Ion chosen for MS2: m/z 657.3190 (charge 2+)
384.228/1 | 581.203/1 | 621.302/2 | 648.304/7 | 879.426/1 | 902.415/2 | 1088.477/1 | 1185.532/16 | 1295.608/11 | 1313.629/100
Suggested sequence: KPGESGHSVMER
Confidence: 90%
Not ruled out: none
Chemical formula: C53H88N18O19S
Mass error: +3.1 ppm
Intensity explained: 86%
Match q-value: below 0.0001
Source protein: diguanylate cyclase (dgcB, A0A0H3CAN8)
Species: Caulobacter vibrioides
Neutral mass: 1312.623 Da
Matched peaks: y5 621.302, b9 879.426, y8 902.415, y10 1088.477, y11 1185.532, parent 1313.629

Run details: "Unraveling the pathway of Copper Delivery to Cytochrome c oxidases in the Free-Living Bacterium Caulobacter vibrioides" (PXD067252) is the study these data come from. The sample is from Caulobacter vibrioides NA1000. The sample: strain: NA1000; material: whole cells. Enzymatic digestion was performed using trypsin. The data come from timsTOF Pro.